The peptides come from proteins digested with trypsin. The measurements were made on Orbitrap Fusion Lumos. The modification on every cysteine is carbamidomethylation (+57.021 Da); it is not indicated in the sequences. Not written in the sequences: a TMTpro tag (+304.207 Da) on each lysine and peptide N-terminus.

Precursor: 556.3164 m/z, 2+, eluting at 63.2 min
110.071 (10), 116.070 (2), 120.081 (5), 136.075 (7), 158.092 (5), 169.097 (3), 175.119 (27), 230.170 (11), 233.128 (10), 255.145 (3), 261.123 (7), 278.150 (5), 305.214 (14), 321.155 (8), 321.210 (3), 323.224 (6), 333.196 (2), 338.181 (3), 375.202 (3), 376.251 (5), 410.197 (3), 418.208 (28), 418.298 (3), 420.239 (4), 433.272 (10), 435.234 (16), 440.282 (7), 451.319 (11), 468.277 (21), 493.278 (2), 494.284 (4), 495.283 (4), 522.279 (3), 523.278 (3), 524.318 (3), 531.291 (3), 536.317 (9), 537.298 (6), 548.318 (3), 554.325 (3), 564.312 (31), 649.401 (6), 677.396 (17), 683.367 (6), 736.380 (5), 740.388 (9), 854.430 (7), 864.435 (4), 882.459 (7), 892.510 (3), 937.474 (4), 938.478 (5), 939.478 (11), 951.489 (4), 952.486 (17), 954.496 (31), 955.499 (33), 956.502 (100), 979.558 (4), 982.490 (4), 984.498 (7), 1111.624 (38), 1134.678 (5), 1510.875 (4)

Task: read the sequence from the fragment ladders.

The 2+ precursor ion, m/z 556.3164, has neutral mass 1110.618 Da.

y series | from C-terminus | start H2O + H+ (19.018):
y1 175.119: +156.101 = R
y2 338.181: +163.062 = Y
y3 435.234: +97.053 = P
y4 548.318: +113.084 = L/I
y6 736.380: +188.062 = possibly G + M, or S + T (order not shown)
Step from the last y ion to MH+: 375.25 = A with the terminal +304.21

Reading from the N-terminal end, the b series starts at a proton (1.007):
b1 376.251: +375.244 = A with the terminal +304.21
b2 433.272: +57.021 = G
b3 564.312: +131.040 = M
b4 677.396: +113.084 = L/I
(MH+ - H2O) less the final b ion: 416.22 = an open gap

The match is AGMIPYR (calculated mass 1110.618 Da). These steps cannot tell L from I.

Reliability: very high
Peaks accounted for: 175.119 is y1 +R; 338.181 is y2 +Y; 435.234 is y3 +P; 548.318 is y4 +I; 736.380 is y6 +GM; 376.251 is b1 +A; 433.272 is b2 +G; 564.312 is b3 +M; 677.396 is b4 +I; 158.092 is y1-NH3; 321.155 is y2-NH3; 418.208 is y3-NH3; 531.291 is y4-NH3; 536.317 is a3; 649.401 is a4; 1111.624 is precursor; 136.075 is Y immonium; 305.214 is intact tag